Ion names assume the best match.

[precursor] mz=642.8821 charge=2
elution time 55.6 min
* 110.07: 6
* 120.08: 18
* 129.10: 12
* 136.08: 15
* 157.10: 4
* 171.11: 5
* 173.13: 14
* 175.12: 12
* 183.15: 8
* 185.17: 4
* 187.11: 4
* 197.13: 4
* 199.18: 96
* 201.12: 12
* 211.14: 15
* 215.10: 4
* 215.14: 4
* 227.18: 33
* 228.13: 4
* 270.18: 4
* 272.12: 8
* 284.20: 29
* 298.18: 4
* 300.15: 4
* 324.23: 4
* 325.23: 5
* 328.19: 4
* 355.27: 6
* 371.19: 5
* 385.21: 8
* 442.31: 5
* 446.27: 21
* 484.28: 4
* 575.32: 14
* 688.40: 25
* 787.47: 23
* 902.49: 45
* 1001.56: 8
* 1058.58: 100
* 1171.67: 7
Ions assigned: {"175.12": "y1", "446.27": "y4", "575.32": "y5", "688.40": "y6", "787.47": "y7", "902.49": "y8", "1001.56": "y9", "1058.58": "y10", "1171.67": "y11", "227.18": "b2", "284.20": "b3", "199.18": "a2", "129.10": "int(GV-28)", "157.10": "int(GV)", "171.11": "int(IG)", "187.11": "int(VD-28)", "197.13": "int(TL-18)", "215.10": "int(VD)", "215.14": "int(TL)", "270.18": "int(IGV)", "272.12": "int(GVD)", "300.15": "int(LEG)", "328.19": "int(DVL)", "371.19": "int(GVDV)", "385.21": "int(IGVD)"}
Rank 1: IIGVDVLEGTLR
Match probability: 0.99
Molecular formula: C57H101N15O18
Monoisotopic mass: 1283.7449 Da
Error: +3.7 ppm
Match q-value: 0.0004
Source protein: Eukaryotic translation initiation factor 5B (FUN12, P39730)
Location: 881-892
Protein's organism: Saccharomyces cerevisiae
Measured neutral mass: 1283.750 Da
Stretches of unproven order: G9-L11

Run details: Sampled organism(s): Saccharomyces cerevisiae. Sample conditions: material: affinity-purified protein complexes from cell lysate; medium: YPD rich medium; time: grown to OD600 1.0; extract: anti-FLAG or IgG bead affinity purification, on-bead trypsin digest. The protease used was trypsin. The instrument was Q Exactive HF, and the fragmentation method was HCD.